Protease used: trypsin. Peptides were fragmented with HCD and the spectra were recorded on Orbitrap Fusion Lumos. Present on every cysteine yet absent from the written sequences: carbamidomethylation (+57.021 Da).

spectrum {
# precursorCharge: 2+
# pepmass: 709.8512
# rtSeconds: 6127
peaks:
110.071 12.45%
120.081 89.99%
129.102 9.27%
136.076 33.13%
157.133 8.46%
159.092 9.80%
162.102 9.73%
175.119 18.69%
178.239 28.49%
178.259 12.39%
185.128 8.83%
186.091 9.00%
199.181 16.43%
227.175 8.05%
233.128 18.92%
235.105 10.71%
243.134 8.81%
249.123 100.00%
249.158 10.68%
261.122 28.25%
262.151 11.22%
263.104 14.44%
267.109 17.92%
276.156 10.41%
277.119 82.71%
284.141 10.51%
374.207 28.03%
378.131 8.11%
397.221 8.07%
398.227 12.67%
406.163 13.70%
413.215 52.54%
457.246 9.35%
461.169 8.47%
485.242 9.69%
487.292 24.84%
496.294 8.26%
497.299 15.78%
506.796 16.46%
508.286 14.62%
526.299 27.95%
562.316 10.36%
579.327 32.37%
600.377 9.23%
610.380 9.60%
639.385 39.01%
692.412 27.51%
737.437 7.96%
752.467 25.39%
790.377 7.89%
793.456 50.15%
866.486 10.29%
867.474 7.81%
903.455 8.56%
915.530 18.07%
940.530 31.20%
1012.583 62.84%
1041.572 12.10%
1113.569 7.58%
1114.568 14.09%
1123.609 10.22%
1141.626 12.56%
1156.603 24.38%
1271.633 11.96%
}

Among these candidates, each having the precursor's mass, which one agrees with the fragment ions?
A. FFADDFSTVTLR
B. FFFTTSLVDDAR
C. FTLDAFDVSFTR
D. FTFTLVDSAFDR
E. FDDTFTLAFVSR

E - FDDTFTLAFVSR. How many b and y ions match? 2 for A, 2 for B, 3 for C, 3 for D and 12 for E.

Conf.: 99%
Ions assigned: imm(F) 120.081, y1+ 175.119, a2+ 235.105, y2+ 262.151, b2+ 263.104, b3+ 378.131, b4-H2O+ 461.169, y4+ 508.286, y5+ 579.327, y6+ 692.412, y7+ 793.456, y8+ 940.530, y9+ 1041.572, y10+ 1156.603, y11+ 1271.633